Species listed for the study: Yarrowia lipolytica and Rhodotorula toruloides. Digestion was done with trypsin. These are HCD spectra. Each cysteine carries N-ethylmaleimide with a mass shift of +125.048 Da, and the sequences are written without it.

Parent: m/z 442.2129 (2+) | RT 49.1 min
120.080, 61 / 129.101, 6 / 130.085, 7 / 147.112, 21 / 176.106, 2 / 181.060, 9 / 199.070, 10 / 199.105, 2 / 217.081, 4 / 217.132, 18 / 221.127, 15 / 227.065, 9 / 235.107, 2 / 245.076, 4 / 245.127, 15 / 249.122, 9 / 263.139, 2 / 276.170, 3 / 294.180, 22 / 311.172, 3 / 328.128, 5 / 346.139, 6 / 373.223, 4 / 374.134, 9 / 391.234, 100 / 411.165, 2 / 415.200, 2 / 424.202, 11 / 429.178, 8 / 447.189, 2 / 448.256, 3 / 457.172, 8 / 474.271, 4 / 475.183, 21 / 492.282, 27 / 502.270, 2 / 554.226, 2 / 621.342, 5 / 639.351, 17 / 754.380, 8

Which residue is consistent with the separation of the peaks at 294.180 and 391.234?
They sit 97.054 apart, and that matches proline (P) (residue mass 97.053).

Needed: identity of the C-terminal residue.
K, lysine.

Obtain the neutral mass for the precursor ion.
Applying (m/z − 1.00728) × 2 yields 882.411 Da.

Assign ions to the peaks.
147.112 [y1 +K], 294.180 [y2 +F], 391.234 [y3 +P], 492.282 [y4 +T], 639.351 [y5 +F], 754.380 [y6 +D], 245.076 [b2 +ED], 129.101 [y1-18], 130.085 [y1-17], 276.170 [y2-18], 373.223 [y3-18], 474.271 [y4-18], 621.342 [y5-18], 311.172 [y5-18(2+)], 227.065 [b2-18], 374.134 [b3-18], 475.183 [b4-18], 217.081 [a2], 217.132 [int(PF-28)], 221.127 [int(FT-28)], 245.127 [int(PF)], 249.122 [int(FT)], 120.080 [Imm-F]

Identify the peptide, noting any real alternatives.
EDFTPFK
Chance of being right: 99%

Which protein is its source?
Pab1 binding protein (Rt10032_c08g3494, A0A511KGH8, Rhodotorula toruloides), residues 670 to 676; number of other genes with the same peptide: 2.

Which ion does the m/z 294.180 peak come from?
The identity of the m/z 294.180 peak is y2: the last 2 residues (FK), charge 1+.